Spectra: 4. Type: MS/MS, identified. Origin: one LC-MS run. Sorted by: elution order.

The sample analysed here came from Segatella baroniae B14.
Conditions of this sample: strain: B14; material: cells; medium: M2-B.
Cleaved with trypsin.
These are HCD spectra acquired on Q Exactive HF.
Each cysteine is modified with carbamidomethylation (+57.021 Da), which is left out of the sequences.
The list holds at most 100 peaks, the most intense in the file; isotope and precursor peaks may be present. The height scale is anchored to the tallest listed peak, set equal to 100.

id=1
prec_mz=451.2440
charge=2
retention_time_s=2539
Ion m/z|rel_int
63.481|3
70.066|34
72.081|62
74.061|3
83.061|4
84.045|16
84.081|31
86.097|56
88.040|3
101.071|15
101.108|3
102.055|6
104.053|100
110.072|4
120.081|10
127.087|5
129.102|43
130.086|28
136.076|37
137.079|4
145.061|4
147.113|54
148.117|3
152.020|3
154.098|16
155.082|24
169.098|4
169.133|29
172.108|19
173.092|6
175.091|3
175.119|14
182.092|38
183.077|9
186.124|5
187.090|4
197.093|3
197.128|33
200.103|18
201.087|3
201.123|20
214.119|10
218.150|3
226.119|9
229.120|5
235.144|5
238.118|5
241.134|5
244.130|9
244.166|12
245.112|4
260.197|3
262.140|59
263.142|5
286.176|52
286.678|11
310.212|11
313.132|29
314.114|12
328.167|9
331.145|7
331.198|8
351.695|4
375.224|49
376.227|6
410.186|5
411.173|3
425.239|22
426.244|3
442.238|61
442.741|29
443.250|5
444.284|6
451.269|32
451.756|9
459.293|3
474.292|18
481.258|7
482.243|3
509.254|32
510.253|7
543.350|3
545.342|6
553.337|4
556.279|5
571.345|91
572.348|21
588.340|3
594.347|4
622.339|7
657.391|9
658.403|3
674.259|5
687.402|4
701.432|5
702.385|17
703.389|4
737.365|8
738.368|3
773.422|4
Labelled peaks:
104.053  Imm-M
571.345  y5+
72.081  Imm-V
442.238  precursor-H2O++
262.140  y2+
86.097  Imm-L/I
147.113  y1+
286.176  y5++
375.224  y3+
129.102  y1-H2O+
182.092  b2-H2O+
70.066  Imm-P
197.128  PV internal
509.254  b5-H2O+
84.081  Imm-K-NH3
313.132  b3-H2O+
442.741  precursor-H2O++ 13C
169.133  PV-CO internal
130.086  y1-NH3+
425.239  PVID internal
572.348  y5+ 13C
201.123  ID-CO internal
172.108  a2+
474.292  y4+
200.103  b2+
702.385  y6+
84.045  Imm-Q-NH3
101.071  a1+
314.114  b3-NH3+
310.212  PVI internal
286.678  y5++ 13C
244.130  y2-H2O+
328.167  MPV internal
183.077  b2-NH3+
737.365  b7-H2O+
622.339  b6-H2O+
331.145  b3+
510.253  b5-H2O+ 13C
376.227  y3+ 13C
263.142  y2+ 13C
229.120  ID internal
410.186  b4-H2O+
703.389  y6+ 13C
245.112  y2-NH3+
773.422  y7+
553.337  y5-H2O+
351.695  y6++
411.173  b4-NH3+
88.040  Imm-D
101.108  Imm-K
148.117  y1+ 13C
738.368  b7-H2O+ 13C
426.244  PVID internal 13C
Peptide: QAMPVIDK (0.99)
PTMs: none; Elemental formula: C39H68N10O12S; Monoisotopic mass: 900.4739 Da; Error: -0.5 ppm; Matched intensity: 78%; Cleavages seen: 7 of 7
Probably co-isolated: SGVNVLSPK [z=2] - b2+ 145.061, y2+ 244.166, y3+ 331.198, y4+ 444.284, y5+ 543.350, y6+ 657.391

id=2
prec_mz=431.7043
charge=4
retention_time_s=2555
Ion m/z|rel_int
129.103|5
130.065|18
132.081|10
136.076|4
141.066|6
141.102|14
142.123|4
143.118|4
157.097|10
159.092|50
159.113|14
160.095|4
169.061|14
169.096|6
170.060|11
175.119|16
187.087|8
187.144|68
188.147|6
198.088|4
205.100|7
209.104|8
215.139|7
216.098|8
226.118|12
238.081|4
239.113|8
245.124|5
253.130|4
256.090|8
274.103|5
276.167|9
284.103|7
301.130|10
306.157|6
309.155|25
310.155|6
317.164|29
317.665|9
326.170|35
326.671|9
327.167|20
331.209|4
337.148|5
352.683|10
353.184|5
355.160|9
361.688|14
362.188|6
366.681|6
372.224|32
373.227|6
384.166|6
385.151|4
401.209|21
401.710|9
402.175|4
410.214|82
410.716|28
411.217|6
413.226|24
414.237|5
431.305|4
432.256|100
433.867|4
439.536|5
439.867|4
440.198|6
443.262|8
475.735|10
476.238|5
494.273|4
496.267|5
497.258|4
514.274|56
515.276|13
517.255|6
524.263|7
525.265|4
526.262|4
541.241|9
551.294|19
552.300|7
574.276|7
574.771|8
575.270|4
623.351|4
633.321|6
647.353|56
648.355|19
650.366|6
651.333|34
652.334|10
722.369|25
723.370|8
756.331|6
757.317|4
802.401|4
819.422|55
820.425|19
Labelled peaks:
410.214  y7++
514.274  y4+
819.422  y7+
159.092  Imm-W
326.170  y5++
651.333  y5+
317.164  y5-H2O++
410.716  y7++ 13C
722.369  y6+
413.226  y3+
401.209  y7-H2O++
820.425  y7+ 13C
175.119  y1+
361.688  y6++
169.061  b2-H2O+
141.102  PA-CO internal
515.276  y4+ 13C
301.130  WN internal
652.334  y5+ 13C
352.683  y6-H2O++
475.735  y8++
355.160  b4-H2O+
541.241  b5-H2O+
401.710  y7-H2O++ 13C
326.671  y5++ 13C
317.665  y5-H2O++ 13C
276.167  y2+
723.370  y6+ 13C
256.090  b3-H2O+
574.771  y10-NH3++
209.104  AH internal
239.113  HT internal
216.098  NT internal
574.276  y10-H2O++
756.331  b7-H2O+
633.321  y5-H2O+
362.188  y6++ 13C
169.096  PA internal
306.157  PAH internal
517.255  y9-H2O++
411.217  y7++ 13C2
384.166  WNT-H2O internal
476.238  y8++ 13C
274.103  b3+
496.267  y4-H2O+
353.184  y6-H2O++ 13C
802.401  y7-NH3+
160.095  Imm-W 13C
526.262  y9++
575.270  precursor+++
402.175  WNT internal
757.317  b7-NH3+
198.088  NT-H2O internal
Peptide: EGSVWNTMPAHTHTR (0.99)
PTMs: none; Elemental formula: C73H110N24O23S; Monoisotopic mass: 1722.7896 Da; Error: -0.9 ppm; Matched intensity: 57%; Cleavages seen: 10 of 14
Probably co-isolated: QKDVAVVGYGVR [z=3] - y3+ 331.209, y4+ 494.273, y5+ 551.294, y6+ 650.366

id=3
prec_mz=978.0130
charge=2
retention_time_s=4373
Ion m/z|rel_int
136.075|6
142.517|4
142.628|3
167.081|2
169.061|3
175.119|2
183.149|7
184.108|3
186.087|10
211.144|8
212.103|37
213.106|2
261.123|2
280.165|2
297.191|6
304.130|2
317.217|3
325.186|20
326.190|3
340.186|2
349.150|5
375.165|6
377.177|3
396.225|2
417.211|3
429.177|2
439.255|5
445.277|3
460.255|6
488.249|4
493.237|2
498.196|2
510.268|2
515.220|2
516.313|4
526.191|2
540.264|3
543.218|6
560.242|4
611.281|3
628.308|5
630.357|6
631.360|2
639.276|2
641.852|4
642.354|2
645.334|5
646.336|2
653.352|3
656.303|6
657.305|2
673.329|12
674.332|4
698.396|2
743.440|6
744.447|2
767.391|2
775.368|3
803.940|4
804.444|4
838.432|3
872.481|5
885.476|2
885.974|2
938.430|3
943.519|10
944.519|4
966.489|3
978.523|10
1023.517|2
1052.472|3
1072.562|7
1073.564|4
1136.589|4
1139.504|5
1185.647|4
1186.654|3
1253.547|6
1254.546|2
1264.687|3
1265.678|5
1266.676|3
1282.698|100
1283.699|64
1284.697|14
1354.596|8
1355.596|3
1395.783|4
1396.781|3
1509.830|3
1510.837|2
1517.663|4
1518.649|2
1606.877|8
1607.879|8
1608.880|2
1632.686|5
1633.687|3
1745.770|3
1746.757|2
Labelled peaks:
1282.698  y12+
1283.699  y12+ 13C
212.103  PN internal
325.186  PNI internal
1284.697  y12+ 13C2
673.329  b6+
186.087  b2+
943.519  y9+
1607.879  y15+ 13C
1606.877  y15+
211.144  IP internal
183.149  IP-CO internal
1072.562  y10+
630.357  y6+
743.440  y7+
656.303  b6-NH3+
543.218  b5-NH3+
375.165  NYP internal
136.075  Imm-Y
1265.678  y12-NH3+
645.334  a6+
872.481  y8+
349.150  b3+
1185.647  y11+
944.519  y9+ 13C
488.249  YPNI internal
674.332  b6+ 13C
1395.783  y13+
516.313  y5+
804.444  y15++ 13C
641.852  y12++
803.940  y15++
560.242  b5+
1073.564  y10+ 13C
540.264  PLEAE internal
1396.781  y13+ 13C
1509.830  y14+
1266.676  y12-NH3+ 13C
184.108  PN-CO internal
1264.687  y12-H2O+
169.061  b2-NH3+
317.217  y3+
653.352  PLEAEL internal
326.190  PNI internal 13C
445.277  y4+
1186.654  y11+ 13C
213.106  PN internal 13C
1510.837  y14+ 13C
1608.880  y15+ 13C2
885.476  y16++
642.354  y12++ 13C
340.186  PLE internal
744.447  y7+ 13C
885.974  y16++ 13C
698.396  y13++
261.123  YP internal
646.336  a6+ 13C
631.360  y6+ 13C
429.177  b4-NH3+
657.305  b6-NH3+ 13C
Peptide: ANYPNIPLEAELNAQGIK (0.99)
PTMs: none; Elemental formula: C87H139N23O28; Monoisotopic mass: 1954.0160 Da; Error: -2.3 ppm; Matched intensity: 77%; Cleavages seen: 14 of 17

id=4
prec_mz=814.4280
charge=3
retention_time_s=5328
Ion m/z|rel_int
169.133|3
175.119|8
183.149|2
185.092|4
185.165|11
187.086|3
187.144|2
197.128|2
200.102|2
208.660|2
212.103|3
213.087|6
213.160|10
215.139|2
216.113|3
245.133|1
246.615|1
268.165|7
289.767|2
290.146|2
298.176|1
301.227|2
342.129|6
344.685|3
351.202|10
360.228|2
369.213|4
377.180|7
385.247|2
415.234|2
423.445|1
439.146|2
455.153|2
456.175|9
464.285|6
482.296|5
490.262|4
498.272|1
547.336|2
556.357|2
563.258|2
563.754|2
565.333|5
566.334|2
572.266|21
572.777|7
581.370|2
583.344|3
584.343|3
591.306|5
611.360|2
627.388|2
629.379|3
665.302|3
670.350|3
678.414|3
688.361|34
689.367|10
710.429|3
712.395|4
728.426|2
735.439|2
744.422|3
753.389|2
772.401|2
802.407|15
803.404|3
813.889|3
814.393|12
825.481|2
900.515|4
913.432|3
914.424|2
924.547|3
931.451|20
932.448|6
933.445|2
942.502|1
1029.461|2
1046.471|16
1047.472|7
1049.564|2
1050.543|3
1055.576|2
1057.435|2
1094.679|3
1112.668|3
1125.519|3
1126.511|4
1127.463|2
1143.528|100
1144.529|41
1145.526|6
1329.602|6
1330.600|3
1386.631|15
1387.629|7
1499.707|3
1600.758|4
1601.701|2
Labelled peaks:
1143.528  y10+
1144.529  y10+ 13C
688.361  y6+
572.266  y10++
931.451  y8+
1046.471  y9+
1386.631  y12+
802.407  y7+
185.165  a2+
689.367  y6+ 13C
213.160  b2+
456.175  PDEN internal
175.119  y1+
1387.629  y12+ 13C
377.180  y3+
268.165  PVA internal
1047.472  y9+ 13C
1329.602  y11+
932.448  y8+ 13C
213.087  PD internal
1145.526  y10+ 13C2
342.129  PDE internal
482.296  PVATI internal
591.306  y5+
1126.511  y10-NH3+
490.262  y4+
1600.758  y14+
369.213  PVAT internal
185.092  PD-CO internal
665.302  y11++
1499.707  y13+
924.547  b9-H2O+
344.685  y6++
1330.600  y11+ 13C
1112.668  b11+
1125.519  y10-H2O+
670.350  y6-H2O+
803.404  y7+ 13C
710.429  b7-H2O+
169.133  PV-CO internal
212.103  NP internal
913.432  y8-H2O+
583.344  PVATIT internal
627.388  b6+
914.424  y8-NH3+
197.128  PV internal
563.754  y10-NH3++
415.234  FPVA internal
933.445  y8+ 13C2
563.258  y10-H2O++
215.139  TI internal
360.228  b3+
1029.461  y9-NH3+
290.146  y2+
728.426  b7+
556.357  b5+
187.144  TI-CO internal
385.247  VATI internal
Peptide: LVFPVATITLGWPDENPTLSDR (0.99)
PTMs: none; Elemental formula: C112H173N27O34; Monoisotopic mass: 2440.2638 Da; Error: -0.7 ppm; Matched intensity: 79%; Cleavages seen: 19 of 21